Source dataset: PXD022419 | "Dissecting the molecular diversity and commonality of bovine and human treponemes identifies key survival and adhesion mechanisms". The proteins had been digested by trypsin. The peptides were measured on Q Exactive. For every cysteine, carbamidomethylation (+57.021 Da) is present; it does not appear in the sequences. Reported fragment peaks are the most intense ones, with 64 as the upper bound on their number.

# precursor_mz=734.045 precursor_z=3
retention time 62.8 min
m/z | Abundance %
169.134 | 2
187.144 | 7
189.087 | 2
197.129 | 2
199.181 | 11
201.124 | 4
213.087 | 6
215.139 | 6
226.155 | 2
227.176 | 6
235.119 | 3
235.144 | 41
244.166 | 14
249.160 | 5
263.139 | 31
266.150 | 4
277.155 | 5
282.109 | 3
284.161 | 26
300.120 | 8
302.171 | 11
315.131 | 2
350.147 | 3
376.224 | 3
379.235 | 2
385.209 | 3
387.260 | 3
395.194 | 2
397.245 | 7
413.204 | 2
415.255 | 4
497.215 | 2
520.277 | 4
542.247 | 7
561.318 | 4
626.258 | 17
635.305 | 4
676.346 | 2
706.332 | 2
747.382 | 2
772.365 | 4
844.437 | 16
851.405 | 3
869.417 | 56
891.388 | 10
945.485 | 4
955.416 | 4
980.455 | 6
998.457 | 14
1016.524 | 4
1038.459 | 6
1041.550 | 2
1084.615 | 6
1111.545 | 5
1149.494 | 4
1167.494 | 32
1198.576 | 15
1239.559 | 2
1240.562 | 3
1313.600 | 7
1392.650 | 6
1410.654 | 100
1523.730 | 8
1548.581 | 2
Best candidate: VYISTIIPDSIEPHDFEPK
Confidence: 99%
Modifications: none
Calculated mass: 2199.1100 Da
Intensity explained: 78%
Bonds covered: 13 of 18
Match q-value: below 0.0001
From protein: ABC transporter substrate-binding protein (FUT82_09415, A0A0B7GXI0)
Precursor neutral mass: 2199.113 Da
Order not shown by the fragments: V1-Y2, S4-I6, F16-E17, P18-K19
What each peak is:
ion	m/z
int. TI-CO	187.144
int. ST	189.087
int. TI-H2O	197.129
int. II-CO	199.181
int. IS	201.124
int. PD	213.087
int. TI	215.139
y2-H2O	226.155
int. II	227.176
int. PH	235.119
a2	235.144
y2	244.166
int. YI-CO	249.160
b2	263.139
int. YI	277.155
int. PDS-H2O	282.109
int. IST-H2O	284.161
int. PDS	300.120
int. IST	302.171
int. PHD	350.147
b3	376.224
int. IPDS	413.204
int. ISTI	415.255
int. PHDF	497.215
y4	520.277
int. PDSIE	542.247
int. PHDFE	626.258
y5	635.305
y6	772.365
y7-H2O	851.405
y7	869.417
y8-H2O	980.455
y8	998.457
y9	1111.545
y10	1198.576
y11	1313.600
y12-H2O	1392.650
y12	1410.654
y13	1523.730